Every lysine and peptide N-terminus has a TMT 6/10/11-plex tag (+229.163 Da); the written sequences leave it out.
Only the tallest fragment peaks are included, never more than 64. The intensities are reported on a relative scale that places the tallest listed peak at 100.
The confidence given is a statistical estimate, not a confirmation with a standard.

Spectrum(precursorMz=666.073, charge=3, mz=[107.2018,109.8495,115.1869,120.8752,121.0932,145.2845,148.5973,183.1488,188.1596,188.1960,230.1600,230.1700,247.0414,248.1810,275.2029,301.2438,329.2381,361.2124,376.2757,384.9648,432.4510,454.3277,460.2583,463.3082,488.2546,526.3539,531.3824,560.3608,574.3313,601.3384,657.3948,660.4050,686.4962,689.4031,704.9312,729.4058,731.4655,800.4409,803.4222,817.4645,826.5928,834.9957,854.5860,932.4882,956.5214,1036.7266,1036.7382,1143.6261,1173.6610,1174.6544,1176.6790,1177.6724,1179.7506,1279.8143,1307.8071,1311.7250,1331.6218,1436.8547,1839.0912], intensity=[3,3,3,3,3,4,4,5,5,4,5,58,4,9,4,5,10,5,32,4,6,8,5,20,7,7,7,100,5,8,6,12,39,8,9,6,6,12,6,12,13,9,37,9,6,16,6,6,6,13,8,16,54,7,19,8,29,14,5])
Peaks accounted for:
y1	376.2757
y2	463.3082
y3	560.3608
y4	689.4031
y5	817.4645
y6	932.4882
b1	329.2381
b2	686.4962
b4	854.5860
b7	1179.7506
b8	1307.8071
b9	1436.8547
y5-NH3	800.4409
a1	301.2438
a4	826.5928
a8	1279.8143
int(KPA)	526.3539
whole tag	230.1700
Top hit: VKPAPIDQEPSK
Estimated probability: 0.99
Modifications: only the fixed ones
Calculated mass: 1995.1973 Da
Share of listed intensity explained: 62%
Backbone bonds with an ion: 9 of 11
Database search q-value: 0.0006
Species: Canis lupus
Peptide ends: one end was not made by the enzyme

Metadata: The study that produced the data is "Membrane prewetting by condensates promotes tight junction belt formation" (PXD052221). Species of origin: Canis lupus familiaris. APEX2 biotin-phenol labelling, SP3 digestion with trypsin, TMT10plex labelling, high-pH fractionation into 6 fractions, nanoLC on Orbitrap Fusion Lumos, data-dependent acquisition. The proteins had been digested by trypsin. The measurements were made on Orbitrap Fusion Lumos.